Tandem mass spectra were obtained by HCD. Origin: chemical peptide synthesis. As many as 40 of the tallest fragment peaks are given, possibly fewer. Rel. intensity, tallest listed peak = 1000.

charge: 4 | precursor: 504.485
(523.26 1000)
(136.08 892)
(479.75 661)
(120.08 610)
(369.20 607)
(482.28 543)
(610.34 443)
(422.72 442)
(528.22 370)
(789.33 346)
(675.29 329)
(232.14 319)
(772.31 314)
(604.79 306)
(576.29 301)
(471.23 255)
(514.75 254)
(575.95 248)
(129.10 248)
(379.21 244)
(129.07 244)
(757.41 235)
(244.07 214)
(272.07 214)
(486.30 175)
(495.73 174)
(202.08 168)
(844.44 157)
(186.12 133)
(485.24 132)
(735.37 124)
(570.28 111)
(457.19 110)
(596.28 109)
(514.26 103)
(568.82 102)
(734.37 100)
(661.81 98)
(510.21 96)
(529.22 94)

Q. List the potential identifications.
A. EC[Carbamidomethyl]GKAFNYSNSFQIHGR (confidence 99%)

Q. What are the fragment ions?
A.
* 232.14 = y2
* 369.20 = y3
* 482.28 = y4
* 610.34 = y5
* 757.41 = y6
* 379.21 = y6 2+
* 844.44 = y7
* 422.72 = y7 2+
* 479.75 = y8 2+
* 523.26 = y9 2+
* 604.79 = y10 2+
* 661.81 = y11 2+
* 575.95 = y15 3+
* 529.22 = b9 2+
* 471.23 = y8-NH3 2+
* 514.26 = y9-H2O 2+
* 514.75 = y9-NH3 2+
* 596.28 = y10-NH3 2+
* 272.07 = b2-H2O
* 457.19 = b4-H2O
* 528.22 = b5-H2O
* 675.29 = b6-H2O
* 789.33 = b7-H2O
* 186.12 = internal GK
* 202.08 = internal SN
* 120.08 = imm(F)
* 136.08 = imm(Y)
* 576.29 = y15 3+ 13C

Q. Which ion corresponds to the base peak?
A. The peak at m/z 523.26 is y9 2+: the last 9 residues (SNSFQIHGR), charge 2+.